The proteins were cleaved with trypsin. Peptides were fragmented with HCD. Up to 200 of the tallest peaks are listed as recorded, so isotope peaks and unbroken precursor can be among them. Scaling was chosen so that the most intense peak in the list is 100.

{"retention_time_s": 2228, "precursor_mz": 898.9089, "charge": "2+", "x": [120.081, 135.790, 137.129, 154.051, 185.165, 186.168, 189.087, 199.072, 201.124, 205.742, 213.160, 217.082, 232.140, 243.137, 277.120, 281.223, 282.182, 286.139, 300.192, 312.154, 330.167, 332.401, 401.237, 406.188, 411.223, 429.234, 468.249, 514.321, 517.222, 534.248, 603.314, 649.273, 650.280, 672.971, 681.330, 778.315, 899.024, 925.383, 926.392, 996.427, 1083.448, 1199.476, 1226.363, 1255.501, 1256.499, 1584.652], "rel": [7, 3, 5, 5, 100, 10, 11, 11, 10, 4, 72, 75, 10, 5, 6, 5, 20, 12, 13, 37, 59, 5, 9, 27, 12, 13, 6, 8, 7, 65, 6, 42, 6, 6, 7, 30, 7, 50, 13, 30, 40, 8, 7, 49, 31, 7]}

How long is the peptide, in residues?
16 residues long.

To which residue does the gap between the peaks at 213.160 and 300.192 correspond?
The distance between the peaks is 87.032, which fits the residue mass of serine (S), 87.032.

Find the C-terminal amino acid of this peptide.
R, that is, arginine.

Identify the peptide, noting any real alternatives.
VISELGDSAFEDQC(pam)GR 0.90

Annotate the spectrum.
232.14 [y2+] | 406.19 [y3+] | 534.25 [y4+] | 649.27 [y5+] | 778.32 [y6+] | 925.38 [y7+] | 996.43 [y8+] | 1083.45 [y9+] | 1255.50 [y11+] | 1584.65 [y14+] | 213.16 [b2+] | 300.19 [b3+] | 429.23 [b4+] | 517.22 [y4-NH3+] | 282.18 [b3-H2O+] | 411.22 [b4-H2O+] | 185.17 [a2+] | 401.24 [a4+] | 189.09 [internal SE-CO] | 199.07 [internal SE-H2O] | 201.12 [internal IS] | 217.08 [internal SE] | 277.12 [internal FE] | 286.14 [internal LGD] | 312.15 [internal ISE-H2O] | 330.17 [internal ISE] | 120.08 [immonium F] | 186.17 [a2+ isotope] | 650.28 [y5+ isotope] | 926.39 [y7+ isotope] | 1256.50 [y11+ isotope]